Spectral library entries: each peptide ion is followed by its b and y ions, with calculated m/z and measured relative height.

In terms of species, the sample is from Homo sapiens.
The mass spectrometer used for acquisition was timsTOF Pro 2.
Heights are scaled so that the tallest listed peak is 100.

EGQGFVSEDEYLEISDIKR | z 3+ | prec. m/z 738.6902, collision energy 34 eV
m/z 303.214 intensidad 14 y2;
m/z 315.130 intensidad 32 b3;
m/z 372.151 intensidad 10 b4;
m/z 416.298 intensidad 24 y3;
m/z 487.287 intensidad 26 y8^2+;
m/z 519.220 intensidad 69 b5;
m/z 531.325 intensidad 22 y4;
m/z 618.288 intensidad 6 b6;
m/z 618.357 intensidad 20 y5;
m/z 690.854 intensidad 25 y11^2+;
m/z 705.320 intensidad 8 b7;
m/z 731.441 intensidad 29 y6;
m/z 755.375 intensidad 28 y12^2+;
m/z 798.891 intensidad 100 y13^2+;
m/z 834.363 intensidad 6 b8;
m/z 848.425 intensidad 61 y14^2+;
m/z 860.484 intensidad 41 y7;
m/z 921.960 intensidad 46 y15^2+;
m/z 949.390 intensidad 8 b9;
m/z 950.470 intensidad 43 y16^2+;
m/z 973.568 intensidad 25 y8;
m/z 1014.500 intensidad 16 y17^2+;
m/z 1043.010 intensidad 13 y18^2+;
m/z 1078.432 intensidad 11 b10;
m/z 1136.631 intensidad 17 y9;
m/z 1241.496 intensidad 8 b11;
m/z 1265.674 intensidad 11 y10;
m/z 1354.580 intensidad 6 b12;
m/z 1380.701 intensidad 3 y11;
m/z 1483.622 intensidad 11 b13;
m/z 1596.775 intensidad 6 y13

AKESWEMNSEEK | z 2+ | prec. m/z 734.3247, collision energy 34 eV
m/z 329.182 intensidad 52 b3;
m/z 416.214 intensidad 65 b4;
m/z 492.230 intensidad 35 y4;
m/z 602.293 intensidad 62 b5;
m/z 606.273 intensidad 33 y5;
m/z 731.336 intensidad 76 b6;
m/z 737.313 intensidad 43 y6;
m/z 862.376 intensidad 25 b7;
m/z 866.356 intensidad 100 y7;
m/z 1139.467 intensidad 67 y9;
m/z 1192.494 intensidad 13 b10;
m/z 1268.510 intensidad 33 y10;
m/z 1321.536 intensidad 65 b11

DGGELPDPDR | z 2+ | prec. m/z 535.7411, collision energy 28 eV
m/z 230.077 intensidad 14 b3;
m/z 359.120 intensidad 20 b4;
m/z 387.199 intensidad 21 y3;
m/z 472.204 intensidad 19 b5;
m/z 502.226 intensidad 6 y4;
m/z 599.278 intensidad 100 y5;
m/z 684.284 intensidad 9 b7;
m/z 712.362 intensidad 54 y6;
m/z 781.336 intensidad 5 b8;
m/z 841.405 intensidad 10 y7;
m/z 896.363 intensidad 7 b9;
m/z 898.427 intensidad 9 y8

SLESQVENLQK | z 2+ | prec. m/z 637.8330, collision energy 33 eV
m/z 275.171 intensidad 26 y2;
m/z 330.166 intensidad 22 b3;
m/z 388.255 intensidad 12 y3;
m/z 417.198 intensidad 45 b4;
m/z 502.298 intensidad 46 y4;
m/z 545.257 intensidad 30 b5;
m/z 631.341 intensidad 100 y5;
m/z 644.325 intensidad 33 b6;
m/z 730.409 intensidad 32 y6;
m/z 773.368 intensidad 41 b7;
m/z 858.468 intensidad 48 y7;
m/z 945.500 intensidad 73 y8;
m/z 1000.495 intensidad 39 b9;
m/z 1074.543 intensidad 45 y9;
m/z 1128.553 intensidad 18 b10

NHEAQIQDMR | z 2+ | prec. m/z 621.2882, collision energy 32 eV
m/z 252.109 intensidad 34 b2;
m/z 306.159 intensidad 38 y2;
m/z 381.152 intensidad 38 b3;
m/z 421.186 intensidad 9 y3;
m/z 452.189 intensidad 24 b4;
m/z 549.245 intensidad 41 y4;
m/z 580.247 intensidad 25 b5;
m/z 662.329 intensidad 21 y5;
m/z 693.331 intensidad 33 b6;
m/z 790.388 intensidad 26 y6;
m/z 821.390 intensidad 14 b7;
m/z 861.425 intensidad 62 y7;
m/z 936.417 intensidad 29 b8;
m/z 990.467 intensidad 100 y8;
m/z 1067.458 intensidad 13 b9;
m/z 1127.526 intensidad 5 y9

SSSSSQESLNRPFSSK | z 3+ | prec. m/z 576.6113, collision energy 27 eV
m/z 565.298 intensidad 36 y5;
m/z 582.804 intensidad 61 y10^2+;
m/z 646.833 intensidad 48 y11^2+;
m/z 690.349 intensidad 71 y12^2+;
m/z 733.865 intensidad 55 y13^2+;
m/z 777.381 intensidad 100 y14^2+;
m/z 820.897 intensidad 34 y15^2+;
m/z 835.442 intensidad 17 y7;
m/z 1164.601 intensidad 11 y10

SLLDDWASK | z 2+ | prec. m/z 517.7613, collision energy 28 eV
m/z 234.145 intensidad 7 y2;
m/z 314.207 intensidad 3 b3;
m/z 429.234 intensidad 7 b4;
m/z 491.261 intensidad 7 y4;
m/z 606.288 intensidad 7 y5;
m/z 721.315 intensidad 79 y6;
m/z 801.378 intensidad 3 b7;
m/z 834.399 intensidad 100 y7;
m/z 947.483 intensidad 1 y8

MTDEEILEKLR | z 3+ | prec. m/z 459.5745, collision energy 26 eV
m/z 288.203 intensidad 19 y2;
m/z 416.298 intensidad 14 y3;
m/z 450.779 intensidad 6 y7^2+;
m/z 477.165 intensidad 2 b4;
m/z 515.301 intensidad 18 y8^2+;
m/z 545.341 intensidad 27 y4;
m/z 572.814 intensidad 100 y9^2+;
m/z 606.208 intensidad 13 b5;
m/z 623.338 intensidad 56 y10^2+;
m/z 658.425 intensidad 74 y5;
m/z 719.292 intensidad 11 b6;
m/z 771.509 intensidad 45 y6;
m/z 832.376 intensidad 11 b7;
m/z 900.551 intensidad 7 y7;
m/z 1029.594 intensidad 13 y8;
m/z 1144.621 intensidad 10 y9